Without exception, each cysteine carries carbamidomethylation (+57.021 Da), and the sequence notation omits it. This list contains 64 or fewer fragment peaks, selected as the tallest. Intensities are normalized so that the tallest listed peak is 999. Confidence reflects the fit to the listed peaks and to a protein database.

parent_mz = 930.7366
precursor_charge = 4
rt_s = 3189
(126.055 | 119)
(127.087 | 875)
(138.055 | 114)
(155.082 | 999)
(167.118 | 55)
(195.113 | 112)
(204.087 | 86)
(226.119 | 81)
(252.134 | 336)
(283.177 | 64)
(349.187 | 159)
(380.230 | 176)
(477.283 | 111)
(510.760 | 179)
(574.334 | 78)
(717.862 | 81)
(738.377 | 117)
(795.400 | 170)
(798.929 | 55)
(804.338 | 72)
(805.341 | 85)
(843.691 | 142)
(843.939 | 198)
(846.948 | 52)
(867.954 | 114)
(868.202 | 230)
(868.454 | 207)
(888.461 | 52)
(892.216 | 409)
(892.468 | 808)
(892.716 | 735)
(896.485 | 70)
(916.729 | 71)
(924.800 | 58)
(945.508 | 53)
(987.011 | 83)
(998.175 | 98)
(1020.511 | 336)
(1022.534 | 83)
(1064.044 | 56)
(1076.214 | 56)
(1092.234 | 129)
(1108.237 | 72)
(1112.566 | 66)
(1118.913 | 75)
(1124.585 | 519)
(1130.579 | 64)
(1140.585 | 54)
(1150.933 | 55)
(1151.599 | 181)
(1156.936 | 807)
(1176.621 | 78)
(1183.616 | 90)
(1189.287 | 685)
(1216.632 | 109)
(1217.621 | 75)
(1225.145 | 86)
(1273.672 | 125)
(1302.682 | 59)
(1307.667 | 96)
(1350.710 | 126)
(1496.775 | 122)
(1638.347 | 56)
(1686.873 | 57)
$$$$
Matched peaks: a2 at 127.087, b2 at 155.082, int(PP-CO) at 167.118, int(PP) at 195.113, int(PQ) at 226.119, b3 at 252.134, int(PGK) at 283.177, b4 at 349.187, int(PPGK) at 380.230, int(PPPGK) at 477.283, y10²⁺ at 510.760, int(PPPPGK) at 574.334, y7 at 738.377, y8 at 795.400, y35⁴⁺ at 867.954, y35⁴⁺ M+1 at 868.202, y35⁴⁺ M+2 at 868.454, y36⁴⁺ at 892.216, y36⁴⁺ M+1 at 892.468, y36⁴⁺ M+2 at 892.716, y30³⁺ at 998.175, y10 at 1020.511, b22²⁺ at 1064.044, y33³⁺ at 1092.234, b23²⁺ at 1112.566, y34³⁺ at 1124.585, y23²⁺ at 1130.579, y35³⁺ at 1156.936, y36³⁺ at 1189.287, y13 at 1302.682, b28²⁺ at 1350.710, y15 at 1496.775
Potential peptides:
1. GPPPPPGKPQGPPQQGGNRPQGPPPPGKPQGPPPQGDK, probable
Mods: none; Explained intensity: 77%; Bond coverage: 12 of 37; Source protein: Basic salivary proline-rich protein 1 (PRB1, P04280); Protein positions: 232-269; Order not shown by the fragments: G1-P2, P6-K8, P9-Q15, G16-G22, P26-K28, P29-Q30, P32-K38

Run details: Source organism: Homo sapiens. Sample details: material: stimulated saliva; extract: LysC and trypsin digest; method: nano-LC C18 reversed phase, Q Exactive HF, top12 DDA HCD. How were the ions fragmented? By HCD.